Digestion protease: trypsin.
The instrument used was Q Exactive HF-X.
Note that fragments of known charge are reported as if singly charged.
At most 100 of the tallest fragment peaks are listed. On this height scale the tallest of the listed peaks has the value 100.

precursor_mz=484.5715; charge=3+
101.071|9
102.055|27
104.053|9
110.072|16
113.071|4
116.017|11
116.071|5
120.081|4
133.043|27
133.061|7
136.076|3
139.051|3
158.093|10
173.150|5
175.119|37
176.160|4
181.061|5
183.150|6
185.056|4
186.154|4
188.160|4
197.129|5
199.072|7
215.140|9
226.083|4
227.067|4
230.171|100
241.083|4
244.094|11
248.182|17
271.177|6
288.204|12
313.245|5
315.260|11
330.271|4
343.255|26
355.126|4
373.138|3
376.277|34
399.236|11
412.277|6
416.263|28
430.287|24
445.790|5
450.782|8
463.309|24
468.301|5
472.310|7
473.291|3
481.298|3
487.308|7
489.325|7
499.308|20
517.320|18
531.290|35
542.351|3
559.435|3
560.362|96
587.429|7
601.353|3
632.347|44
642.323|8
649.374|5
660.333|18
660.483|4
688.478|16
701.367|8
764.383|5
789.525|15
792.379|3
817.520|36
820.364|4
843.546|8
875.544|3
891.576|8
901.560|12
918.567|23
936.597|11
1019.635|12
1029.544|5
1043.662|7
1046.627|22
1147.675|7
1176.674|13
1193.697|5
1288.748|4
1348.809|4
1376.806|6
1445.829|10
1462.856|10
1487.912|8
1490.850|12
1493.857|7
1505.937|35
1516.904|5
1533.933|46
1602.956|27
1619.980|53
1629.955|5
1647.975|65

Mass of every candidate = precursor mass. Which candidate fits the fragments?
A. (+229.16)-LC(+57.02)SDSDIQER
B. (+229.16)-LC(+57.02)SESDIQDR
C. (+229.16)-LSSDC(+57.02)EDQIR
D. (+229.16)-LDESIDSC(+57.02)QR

Select C ((+229.16)-LSSDC(+57.02)EDQIR). Number of matched b and y ions: 4 for A, 3 for B, 11 for C and 2 for D.

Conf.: 99%
Explained peaks:
Q immonium: 101.071
E immonium: 102.055
C(cam) immonium: 133.043
y(1)-NH3: 158.093
y(1): 175.119
intact tag: 230.171
y(2)-NH3: 271.177
y(2): 288.204
a(1): 315.260
b(1): 343.255
int. EDQ-H2O: 355.126
int. EDQ: 373.138
y(3)-NH3: 399.236
b(2)-H2O: 412.277
y(3): 416.263
b(2): 430.287
a(3): 489.325
b(3)-H2O: 499.308
b(3): 517.320
y(4): 531.290
b(4): 632.347
y(5)-H2O: 642.323
y(5): 660.333
a(5): 764.383
b(5): 792.379
y(6): 820.364